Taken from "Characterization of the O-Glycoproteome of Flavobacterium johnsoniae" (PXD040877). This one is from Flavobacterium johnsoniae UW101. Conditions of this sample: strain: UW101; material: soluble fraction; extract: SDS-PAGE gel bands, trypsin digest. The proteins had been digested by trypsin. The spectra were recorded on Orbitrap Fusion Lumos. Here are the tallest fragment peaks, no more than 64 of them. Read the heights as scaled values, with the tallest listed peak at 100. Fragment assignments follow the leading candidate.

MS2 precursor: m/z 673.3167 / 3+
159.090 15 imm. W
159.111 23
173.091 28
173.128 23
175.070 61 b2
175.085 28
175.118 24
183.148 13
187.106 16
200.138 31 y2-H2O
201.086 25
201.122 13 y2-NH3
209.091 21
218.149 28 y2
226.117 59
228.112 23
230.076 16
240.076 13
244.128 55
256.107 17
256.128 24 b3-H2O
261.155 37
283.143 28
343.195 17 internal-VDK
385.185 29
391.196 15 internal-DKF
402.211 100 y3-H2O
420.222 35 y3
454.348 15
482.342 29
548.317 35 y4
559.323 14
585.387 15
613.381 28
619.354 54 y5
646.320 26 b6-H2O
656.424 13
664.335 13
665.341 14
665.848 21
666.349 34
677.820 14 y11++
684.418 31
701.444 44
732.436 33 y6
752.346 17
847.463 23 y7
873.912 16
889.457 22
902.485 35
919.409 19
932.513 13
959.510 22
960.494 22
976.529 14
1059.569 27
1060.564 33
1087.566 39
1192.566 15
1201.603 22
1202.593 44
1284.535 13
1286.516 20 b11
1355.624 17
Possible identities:
- SSVDKFYDNDDLAKW[Oxidation]AK	90%
Molecular formula: C90H132N22O31; Calculated monoisotopic mass: 2016.9429 Da; Mass error: -7.2 ppm; Intensity explained: 32%; Bonds covered: 8 of 16; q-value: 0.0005; Source protein: Aspartate--tRNA ligase (aspS, A5FKJ2)